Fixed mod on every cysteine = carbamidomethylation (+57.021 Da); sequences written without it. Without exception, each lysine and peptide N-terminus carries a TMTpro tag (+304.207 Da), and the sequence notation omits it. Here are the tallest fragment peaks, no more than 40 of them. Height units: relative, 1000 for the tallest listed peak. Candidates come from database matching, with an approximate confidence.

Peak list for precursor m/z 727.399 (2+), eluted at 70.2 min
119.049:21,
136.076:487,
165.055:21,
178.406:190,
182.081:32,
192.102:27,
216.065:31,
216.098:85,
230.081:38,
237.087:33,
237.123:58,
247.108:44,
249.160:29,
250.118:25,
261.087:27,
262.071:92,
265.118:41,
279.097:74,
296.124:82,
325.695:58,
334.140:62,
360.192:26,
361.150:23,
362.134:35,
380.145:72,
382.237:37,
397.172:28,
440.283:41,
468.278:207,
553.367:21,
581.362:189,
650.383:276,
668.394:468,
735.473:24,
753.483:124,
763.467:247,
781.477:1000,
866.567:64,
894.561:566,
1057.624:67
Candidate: YISLIYTNY [0.99]
PTMs: only the fixed ones
Elemental formula: C64[13C]7H105N11[15N]2O19
Calculated mass: 1452.7825 Da
Share of listed intensity explained: 84%
Termini: one end was not made by the enzyme
Order taken from the database: none
What each peak is: immonium Y at 136.076; y1+ at 182.081; int(TN) at 216.098; int(YT-CO) at 237.123; int(YT-H2O) at 247.108; int(YT) at 265.118; y2-NH3+ at 279.097; y2+ at 296.124; y3-NH3+ at 380.145; y3+ at 397.172; a1+ at 440.283; b1+ at 468.278; a2+ at 553.367; b2+ at 581.362; b3-H2O+ at 650.383; b3+ at 668.394; a4+ at 753.483; b4-H2O+ at 763.467; b4+ at 781.477; a5+ at 866.567; b5+ at 894.561; b6+ at 1057.624

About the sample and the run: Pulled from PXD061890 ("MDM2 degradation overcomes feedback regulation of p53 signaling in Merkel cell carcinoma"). Species sampled: Homo sapiens. The protein sample was treated with trypsin for digestion. MS instrument: Orbitrap Fusion Lumos | fragmentation: HCD.